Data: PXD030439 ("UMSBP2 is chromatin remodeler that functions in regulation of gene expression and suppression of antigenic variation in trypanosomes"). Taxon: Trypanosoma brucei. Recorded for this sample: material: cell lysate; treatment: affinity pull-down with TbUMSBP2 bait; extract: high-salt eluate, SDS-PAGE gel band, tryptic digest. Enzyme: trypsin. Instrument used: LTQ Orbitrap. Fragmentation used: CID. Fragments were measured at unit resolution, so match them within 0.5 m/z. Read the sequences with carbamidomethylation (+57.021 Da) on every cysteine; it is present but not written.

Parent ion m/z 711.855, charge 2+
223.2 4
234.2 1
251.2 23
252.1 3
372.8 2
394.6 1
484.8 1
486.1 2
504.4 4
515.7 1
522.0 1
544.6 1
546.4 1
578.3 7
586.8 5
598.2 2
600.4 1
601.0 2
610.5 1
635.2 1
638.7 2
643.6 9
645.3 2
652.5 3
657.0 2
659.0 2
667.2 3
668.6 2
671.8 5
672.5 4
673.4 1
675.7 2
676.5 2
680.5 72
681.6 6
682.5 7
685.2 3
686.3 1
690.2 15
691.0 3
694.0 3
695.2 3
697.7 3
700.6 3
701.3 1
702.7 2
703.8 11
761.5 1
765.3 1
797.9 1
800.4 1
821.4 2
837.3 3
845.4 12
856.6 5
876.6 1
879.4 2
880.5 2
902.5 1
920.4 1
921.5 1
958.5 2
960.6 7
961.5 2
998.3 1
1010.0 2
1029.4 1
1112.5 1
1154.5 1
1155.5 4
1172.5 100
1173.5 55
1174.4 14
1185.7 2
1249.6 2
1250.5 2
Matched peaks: 223.2 (a2), 251.2 (b2), 578.3 (b5), 586.8 (y10^2), 643.6 (y11^2), 703.8 (p-17^2), 845.4 (y7), 879.4 (b8), 960.6 (y8), 961.5 (y8 13C), 1155.5 (y10-17), 1172.5 (y10), 1173.5 (y10 13C)
Match: HLPDDATEQQLR (almost certain)
Mods: none; Chemical formula: C59H95N19O22; Matched intensity: 51%; Species: Trypanosoma brucei; Observed mass: 1421.695 Da